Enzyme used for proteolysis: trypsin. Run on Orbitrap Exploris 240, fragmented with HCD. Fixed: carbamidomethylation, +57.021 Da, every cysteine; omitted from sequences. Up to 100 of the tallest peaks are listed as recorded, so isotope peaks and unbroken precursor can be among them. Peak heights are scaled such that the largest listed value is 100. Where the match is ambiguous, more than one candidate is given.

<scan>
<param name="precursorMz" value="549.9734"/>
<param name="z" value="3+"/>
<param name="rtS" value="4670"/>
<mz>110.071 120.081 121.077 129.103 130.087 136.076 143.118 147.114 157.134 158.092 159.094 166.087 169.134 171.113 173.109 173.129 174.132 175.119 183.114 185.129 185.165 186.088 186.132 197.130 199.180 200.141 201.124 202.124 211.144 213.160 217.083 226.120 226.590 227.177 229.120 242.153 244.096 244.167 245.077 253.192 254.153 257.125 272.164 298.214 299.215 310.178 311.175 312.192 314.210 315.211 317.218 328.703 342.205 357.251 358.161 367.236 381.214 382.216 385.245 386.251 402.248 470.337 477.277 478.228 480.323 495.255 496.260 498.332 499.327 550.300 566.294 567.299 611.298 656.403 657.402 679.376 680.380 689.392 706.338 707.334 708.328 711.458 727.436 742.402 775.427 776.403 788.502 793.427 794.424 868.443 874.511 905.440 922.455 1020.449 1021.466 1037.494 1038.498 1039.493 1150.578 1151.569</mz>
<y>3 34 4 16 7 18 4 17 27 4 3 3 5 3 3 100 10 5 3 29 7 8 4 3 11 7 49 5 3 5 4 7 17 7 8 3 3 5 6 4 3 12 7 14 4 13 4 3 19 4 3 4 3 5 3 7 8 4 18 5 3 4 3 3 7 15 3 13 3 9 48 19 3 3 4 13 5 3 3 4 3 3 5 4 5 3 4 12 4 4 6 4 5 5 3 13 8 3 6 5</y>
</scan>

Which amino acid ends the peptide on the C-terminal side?
Residue: lysine (K).

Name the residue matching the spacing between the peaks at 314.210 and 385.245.
The two peaks differ by 71.035; this matches alanine (A), residue mass 71.037.

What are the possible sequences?
SLLALLDENIANAYK, 99%

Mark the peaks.
129.103 y1-H2O, 130.087 y1-NH3, 136.076 Y immonium, 147.114 y1, 157.134 int LA-CO, 158.092 int AN-CO, 173.129 a2, 174.132 a2 M+1, 183.114 b2-H2O, 185.129 int LA, 186.088 int AN, 186.132 int LA M+1, 199.180 int LL-CO, 201.124 b2, 217.083 int DE-CO, 227.177 int LL, 229.120 int LD, 245.077 int DE, 257.125 int ANA, 298.214 int LLA, 299.215 int LLA M+1, 310.178 y2, 314.210 b3, 315.211 b3 M+1, 342.205 int LLD, 357.251 a4, 358.161 int LDE, 367.236 b4-H2O, 381.214 y3, 382.216 y3 M+1, 385.245 b4, 386.251 b4 M+1, 470.337 a5, 478.228 y4-NH3, 480.323 b5-H2O, 495.255 y4, 496.260 y4 M+1, 498.332 b5, 566.294 y5, 567.299 y5 M+1, 679.376 y6, 680.380 y6 M+1, 776.403 y7-NH3, 793.427 y7, 794.424 y7 M+1, 905.440 y8-NH3, 922.455 y8, 1037.494 y9, 1038.498 y9 M+1, 1039.493 y9 M+2, 1150.578 y10

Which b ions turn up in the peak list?
b2, b3, b4 and b5.

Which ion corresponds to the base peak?
It is a2 at m/z 173.129: the first 2 residues (SL), charge 1+, minus CO.

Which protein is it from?
Dimethylallyl, adenosine tRNA methylthiotransferase (At1g62780, Q8VY70), residues 200 to 214; the same sequence is also encoded elsewhere (other genes: 2).

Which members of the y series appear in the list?
y1, y2, y3, y4, y5, y6, y7, y8, y9 and y10.